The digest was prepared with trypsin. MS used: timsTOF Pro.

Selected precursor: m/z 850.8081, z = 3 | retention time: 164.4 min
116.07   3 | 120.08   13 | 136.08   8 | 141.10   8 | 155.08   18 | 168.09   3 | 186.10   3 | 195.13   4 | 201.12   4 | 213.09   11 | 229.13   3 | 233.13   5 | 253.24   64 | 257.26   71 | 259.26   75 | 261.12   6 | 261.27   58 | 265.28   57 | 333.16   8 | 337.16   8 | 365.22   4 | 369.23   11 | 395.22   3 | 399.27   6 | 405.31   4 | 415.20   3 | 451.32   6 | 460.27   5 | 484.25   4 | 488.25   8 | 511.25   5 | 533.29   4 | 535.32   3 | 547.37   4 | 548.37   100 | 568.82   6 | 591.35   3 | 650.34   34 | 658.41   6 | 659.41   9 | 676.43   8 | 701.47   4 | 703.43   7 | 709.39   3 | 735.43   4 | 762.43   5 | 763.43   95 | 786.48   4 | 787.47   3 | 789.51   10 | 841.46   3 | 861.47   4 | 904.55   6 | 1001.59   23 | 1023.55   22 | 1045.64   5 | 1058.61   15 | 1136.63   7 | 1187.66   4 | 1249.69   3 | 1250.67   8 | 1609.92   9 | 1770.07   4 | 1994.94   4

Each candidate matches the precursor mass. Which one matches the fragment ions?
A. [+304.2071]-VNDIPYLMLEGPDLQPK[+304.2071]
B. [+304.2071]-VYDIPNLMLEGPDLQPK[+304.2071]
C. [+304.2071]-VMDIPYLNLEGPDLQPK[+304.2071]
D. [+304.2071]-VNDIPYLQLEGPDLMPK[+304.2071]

[+304.2071]-VMDIPYLNLEGPDLQPK[+304.2071], labeled C.

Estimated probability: 99%
Peak assignments: {"y2": 548.37, "b4": 763.43, "b3": 650.34, "y6": 1001.59, "b6": 1023.55, "y7": 1058.61, "y4": 789.51, "y3-NH3": 659.41, "imm Y": 136.08, "y3": 676.43, "b8": 1250.67, "b7": 1136.63, "y1": 451.32, "y5": 904.55, "y3-H2O": 658.41, "a4": 735.43, "y8": 1187.66, "b2": 535.32}